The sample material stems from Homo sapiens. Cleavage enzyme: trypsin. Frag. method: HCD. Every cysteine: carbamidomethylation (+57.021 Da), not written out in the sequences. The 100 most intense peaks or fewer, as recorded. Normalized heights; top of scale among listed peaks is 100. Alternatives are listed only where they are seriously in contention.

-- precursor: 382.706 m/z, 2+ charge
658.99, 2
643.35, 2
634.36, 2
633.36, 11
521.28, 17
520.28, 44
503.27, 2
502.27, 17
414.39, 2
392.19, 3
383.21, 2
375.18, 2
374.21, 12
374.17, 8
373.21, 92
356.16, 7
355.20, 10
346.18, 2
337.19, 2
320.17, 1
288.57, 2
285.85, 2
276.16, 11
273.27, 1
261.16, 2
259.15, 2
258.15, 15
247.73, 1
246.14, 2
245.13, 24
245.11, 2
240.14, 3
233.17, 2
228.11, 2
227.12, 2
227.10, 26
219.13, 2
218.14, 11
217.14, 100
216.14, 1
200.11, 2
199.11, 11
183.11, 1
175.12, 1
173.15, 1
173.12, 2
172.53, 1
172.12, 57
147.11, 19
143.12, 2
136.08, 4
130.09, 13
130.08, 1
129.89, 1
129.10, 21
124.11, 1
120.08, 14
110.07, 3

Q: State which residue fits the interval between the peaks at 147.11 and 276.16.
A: Delta = 129.05; match: glutamate (E) (residue mass 129.04).

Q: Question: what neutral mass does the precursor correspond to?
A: The calculation (m/z − 1.00728) × 2 returns 763.397 Da.

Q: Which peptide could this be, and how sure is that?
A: MLFPEK
Reliability: confident
Next best: -

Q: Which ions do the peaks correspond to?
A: 120.08 -> F immonium, 129.10 -> y(1)-H2O, 130.09 -> y(1)-NH3, 147.11 -> y(1), 199.11 -> int. PE-CO, 200.11 -> int. PE-CO 13C, 217.14 -> a(2), 218.14 -> a(2) 13C, 227.10 -> int. PE, 227.12 -> b(2)-H2O, 228.11 -> int. PE 13C, 233.17 -> int. LF-CO, 245.13 -> b(2), 246.14 -> b(2) 13C, 258.15 -> y(2)-H2O, 259.15 -> y(2)-H2O 13C, 261.16 -> int. LF, 276.16 -> y(2), 355.20 -> y(3)-H2O, 356.16 -> int. FPE-H2O, 373.21 -> y(3), 374.17 -> int. FPE, 374.21 -> y(3) 13C, 375.18 -> int. FPE 13C, 502.27 -> y(4)-H2O, 503.27 -> y(4)-H2O 13C, 520.28 -> y(4), 521.28 -> y(4) 13C, 633.36 -> y(5), 634.36 -> y(5) 13C

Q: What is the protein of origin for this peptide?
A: Unconventional myosin-If (MYO1F, O00160), residues 542 to 547.

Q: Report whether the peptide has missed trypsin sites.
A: Zero missed sites.